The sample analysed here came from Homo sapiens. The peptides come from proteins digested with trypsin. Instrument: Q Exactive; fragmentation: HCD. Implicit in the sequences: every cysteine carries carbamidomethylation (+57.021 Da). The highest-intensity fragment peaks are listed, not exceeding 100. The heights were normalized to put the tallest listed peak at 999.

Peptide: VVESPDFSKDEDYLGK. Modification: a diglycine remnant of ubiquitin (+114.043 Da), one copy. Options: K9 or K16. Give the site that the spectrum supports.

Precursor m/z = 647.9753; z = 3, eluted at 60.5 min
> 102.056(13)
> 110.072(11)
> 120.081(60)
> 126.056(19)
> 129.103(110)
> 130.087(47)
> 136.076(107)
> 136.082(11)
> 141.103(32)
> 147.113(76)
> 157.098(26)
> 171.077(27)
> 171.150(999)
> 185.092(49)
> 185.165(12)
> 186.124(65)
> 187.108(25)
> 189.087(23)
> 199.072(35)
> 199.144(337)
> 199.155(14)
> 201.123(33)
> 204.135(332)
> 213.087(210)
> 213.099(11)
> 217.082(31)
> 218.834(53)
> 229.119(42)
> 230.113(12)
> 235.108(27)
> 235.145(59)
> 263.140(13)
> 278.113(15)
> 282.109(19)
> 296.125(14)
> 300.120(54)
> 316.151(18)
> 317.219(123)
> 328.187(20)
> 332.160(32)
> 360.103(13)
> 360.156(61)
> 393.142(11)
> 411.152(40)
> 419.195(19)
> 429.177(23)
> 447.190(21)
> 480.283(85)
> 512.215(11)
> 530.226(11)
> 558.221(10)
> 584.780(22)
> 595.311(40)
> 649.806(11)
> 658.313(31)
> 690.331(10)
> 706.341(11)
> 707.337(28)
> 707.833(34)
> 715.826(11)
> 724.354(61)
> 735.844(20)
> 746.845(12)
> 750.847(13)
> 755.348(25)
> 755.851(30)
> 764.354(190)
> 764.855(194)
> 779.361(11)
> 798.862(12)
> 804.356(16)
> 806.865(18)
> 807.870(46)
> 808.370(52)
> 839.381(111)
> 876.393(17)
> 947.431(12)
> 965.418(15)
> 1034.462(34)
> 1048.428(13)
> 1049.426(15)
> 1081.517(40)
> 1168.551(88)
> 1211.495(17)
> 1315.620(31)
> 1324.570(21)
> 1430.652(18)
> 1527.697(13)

The site is K9: VVESPDFSK[GG]DEDYLGK. Supporting ion data: y(2) at 204.135, y(3) at 317.219 and y(7) at 839.381. Fit: K9, not K16.

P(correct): 99%
Peaks accounted for: y(1) (147.113), y(2) (204.135), y(3) (317.219), y(4) (480.283), y(5) (595.311), y(6) (724.354), y(7) (839.381), y(8) (1081.517), y(9) (1168.551), y(9)(2+) (584.780), y(10) (1315.620), y(10)(2+) (658.313), y(11) (1430.652), y(11)(2+) (715.826), y(12) (1527.697), y(12)(2+) (764.354), y(13)(2+) (807.870), b(2) (199.144), b(3) (328.187), y(1)-18 (129.103), y(1)-17 (130.087), y(2)-18 (186.124), y(2)-17 (187.108), y(6)-18 (706.341), y(10)-17(2+) (649.806), y(12)-18(2+) (755.348), y(13)-18(2+) (798.862), b(13)-18(2+) (804.356), a(2) (171.150), internal SP-28 (157.098), internal SP (185.092), internal ES-28 (189.087), internal ES-18 (199.072), internal VE-28 (201.123), internal PD (213.087), internal ES (217.082), internal VE (229.119), internal FS (235.108), internal SPD-18 (282.109), internal SPD (300.120), internal VES (316.151), internal DED (360.103), internal PDF (360.156), internal SPDF (447.190), E immonium (102.056), F immonium (120.081), Y immonium (136.076), y(12)-18(2+) isotope (755.851), y(12)(2+) isotope (764.855), y(13)(2+) isotope (808.370)